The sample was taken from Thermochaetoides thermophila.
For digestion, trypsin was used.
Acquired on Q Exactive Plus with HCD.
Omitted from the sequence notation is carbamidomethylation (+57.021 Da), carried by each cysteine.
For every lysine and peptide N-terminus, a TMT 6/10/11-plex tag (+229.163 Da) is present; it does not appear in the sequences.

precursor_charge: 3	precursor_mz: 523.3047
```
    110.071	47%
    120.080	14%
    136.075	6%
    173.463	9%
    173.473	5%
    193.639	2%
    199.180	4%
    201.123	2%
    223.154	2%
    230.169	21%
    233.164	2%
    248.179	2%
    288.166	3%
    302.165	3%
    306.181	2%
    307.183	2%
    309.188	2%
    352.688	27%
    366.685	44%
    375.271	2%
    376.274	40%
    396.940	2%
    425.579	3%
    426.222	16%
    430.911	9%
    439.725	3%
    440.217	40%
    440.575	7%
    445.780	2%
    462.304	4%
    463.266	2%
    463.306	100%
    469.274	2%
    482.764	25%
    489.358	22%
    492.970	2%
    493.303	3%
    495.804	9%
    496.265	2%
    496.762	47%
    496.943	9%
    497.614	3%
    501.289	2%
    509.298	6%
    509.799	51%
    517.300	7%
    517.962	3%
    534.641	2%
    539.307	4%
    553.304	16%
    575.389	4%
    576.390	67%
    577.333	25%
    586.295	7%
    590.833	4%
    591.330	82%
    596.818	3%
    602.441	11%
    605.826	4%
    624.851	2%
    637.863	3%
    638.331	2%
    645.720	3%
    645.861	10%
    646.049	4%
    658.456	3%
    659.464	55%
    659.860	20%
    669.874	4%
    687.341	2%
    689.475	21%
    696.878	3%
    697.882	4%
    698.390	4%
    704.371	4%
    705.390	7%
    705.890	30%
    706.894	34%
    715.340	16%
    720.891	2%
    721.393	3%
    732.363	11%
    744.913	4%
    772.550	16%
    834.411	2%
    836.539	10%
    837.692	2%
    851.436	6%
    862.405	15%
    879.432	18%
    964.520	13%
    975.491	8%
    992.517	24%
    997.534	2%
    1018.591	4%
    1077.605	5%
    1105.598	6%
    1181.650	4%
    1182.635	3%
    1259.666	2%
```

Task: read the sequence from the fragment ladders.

Precursor m/z 523.3047, charge 3+, neutral mass 1566.892 Da.

Reading from the C-terminal end, the y series starts at water plus a proton (19.018):
y1 376.274: +357.256 = K(+229.16)
y2 463.306: +87.032 = S
y3 576.390: +113.084 = L/I
y4 689.475: +113.085 = L/I
y5 836.539: +147.064 = F
y ion 1182.635: +346.096 = a gap that could be C(+57.02) + W
Last y ion to MH+: 385.26 = R with the terminal +229.16

From a start of one proton (1.007), the b ions read from the N-terminal end:
b ion 732.363: +731.356 = a gap (residues unknown)
b ion 879.432: +147.069 = F
b ion 992.517: +113.085 = L/I
b ion 1105.598: +113.081 = L/I
Subtract the last b ion from the whole peptide (MH+, less water): 444.29 = a gap that could be K(+229.16) + S

That gives R{346.096}FLLSK; these steps do not settle the rest. L stands for leucine or isoleucine, which have the same mass.

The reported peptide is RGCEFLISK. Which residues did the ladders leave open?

346.096: GC[Carbamidomethyl]E, 346.095 by calculation
Peptide mass: 1566.896 Da (calculated).

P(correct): 0.99
Matched peaks:
* 120.080 = imm. F
* 193.639 = b1²⁺
* 201.123 = int IS
* 223.154 = y2-H2O²⁺
* 230.169 = intact tag
* 302.165 = b3²⁺
* 366.685 = b4²⁺
* 376.274 = y1
* 440.217 = b5²⁺
* 463.306 = y2
* 496.762 = b6²⁺
* 517.300 = p-H2O³⁺
* 553.304 = b7²⁺
* 576.390 = y3
* 586.295 = b3-NH3
* 596.818 = b8²⁺
* 689.475 = y4
* 704.371 = a4
* 715.340 = b4-NH3
* 732.363 = b4
* 836.539 = y5
* 851.436 = a5
* 862.405 = b5-NH3
* 879.432 = b5
* 964.520 = a6
* 975.491 = b6-NH3
* 992.517 = b6
* 1077.605 = a7
* 1105.598 = b7
* 1182.635 = y8